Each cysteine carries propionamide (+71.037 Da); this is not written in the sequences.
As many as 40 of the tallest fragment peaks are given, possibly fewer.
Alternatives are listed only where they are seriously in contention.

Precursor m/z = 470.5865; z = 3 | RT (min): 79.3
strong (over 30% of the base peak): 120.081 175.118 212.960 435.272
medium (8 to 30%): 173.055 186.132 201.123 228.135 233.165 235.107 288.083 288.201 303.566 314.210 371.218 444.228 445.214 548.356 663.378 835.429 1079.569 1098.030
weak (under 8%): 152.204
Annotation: y1+ (175.118), y2+ (288.201), y3+ (435.272), y4+ (548.356), y5+ (663.378), y7+ (835.429), b2+ (228.135), b4-H2O+ (444.228), b4-NH3+ (445.214), internal GD (173.055), internal SF (235.107), internal GDD (288.083), imm F (120.081)
Hits: {"LNSFLGDDIFLR": "near certain, 99%"}
Modified residues: none; Calculated monoisotopic mass: 1408.7351 Da; Error: +1.8 ppm; Explained intensity: 69%; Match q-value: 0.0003; Protein's organism: Bos taurus; Measured neutral mass: 1408.738 Da

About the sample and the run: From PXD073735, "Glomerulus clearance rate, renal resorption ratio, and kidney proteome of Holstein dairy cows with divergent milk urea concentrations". Sample species: Bos taurus. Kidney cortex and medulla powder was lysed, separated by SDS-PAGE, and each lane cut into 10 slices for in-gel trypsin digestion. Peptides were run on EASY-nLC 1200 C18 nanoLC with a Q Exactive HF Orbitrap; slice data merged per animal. Recorded for this sample: strain: German Holstein; material: kidney cortex and medulla; medium: total mixed ration, 15% crude protein. Cleaved with trypsin. Instrument for these spectra: Q Exactive HF.